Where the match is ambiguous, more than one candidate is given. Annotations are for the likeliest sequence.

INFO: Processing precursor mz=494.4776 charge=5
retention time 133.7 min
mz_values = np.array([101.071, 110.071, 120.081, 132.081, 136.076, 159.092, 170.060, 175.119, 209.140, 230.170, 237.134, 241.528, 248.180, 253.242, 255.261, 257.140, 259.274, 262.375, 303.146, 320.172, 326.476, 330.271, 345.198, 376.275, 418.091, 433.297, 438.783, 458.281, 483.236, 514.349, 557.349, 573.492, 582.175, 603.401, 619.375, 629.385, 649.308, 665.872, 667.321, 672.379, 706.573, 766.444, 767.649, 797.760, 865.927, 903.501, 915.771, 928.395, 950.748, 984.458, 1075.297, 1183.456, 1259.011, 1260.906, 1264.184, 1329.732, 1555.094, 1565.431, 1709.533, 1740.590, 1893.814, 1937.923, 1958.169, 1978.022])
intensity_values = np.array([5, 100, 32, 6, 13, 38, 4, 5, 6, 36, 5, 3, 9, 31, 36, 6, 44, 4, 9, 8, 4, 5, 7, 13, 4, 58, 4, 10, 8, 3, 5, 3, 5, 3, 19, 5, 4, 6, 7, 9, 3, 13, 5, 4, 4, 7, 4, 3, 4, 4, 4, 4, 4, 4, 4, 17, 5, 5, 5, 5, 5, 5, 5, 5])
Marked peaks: 110.07 [imm. H]; 433.30 [y_2]; 159.09 [imm. W]; 230.17 [intact tag]; 120.08 [imm. F]; 619.38 [y_3]; 1329.73 [b_9]; 376.28 [y_1]; 136.08 [imm. Y]; 766.44 [y_4]; 458.28 [b_2]; 672.38 [b_4]; 320.17 [int RY]; 345.20 [b_1]; 903.50 [y_5]; 209.14 [int HV-CO]; 557.35 [b_3]; 237.13 [int HV]; 101.07 [imm. Q]
Proposed peptides:
1. (tmt)-DLVDRYPLQHVHFWGK(tmt) | 0.99
Mods: a TMT 6/10/11-plex tag on the N-terminus and a TMT 6/10/11-plex tag on K16; Elemental formula: C111[13C]8H176N28[15N]2O27; Calculated monoisotopic mass: 2467.3530 Da; Mass error: -0.6 ppm; Share of listed intensity explained: 56%

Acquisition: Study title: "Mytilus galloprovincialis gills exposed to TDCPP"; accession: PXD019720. Taxon: Mytilus galloprovincialis. Sample conditions: run type: fraction series; material: gills; mixed conditions: control, solvent control (acetone) and TDCPP 10 µg/L at 7 and 28 days; extract: high pH reversed-phase peptide fraction; fraction: fraction 8. Proteolysis was carried out with trypsin. Instrument of acquisition: LTQ Orbitrap Elite.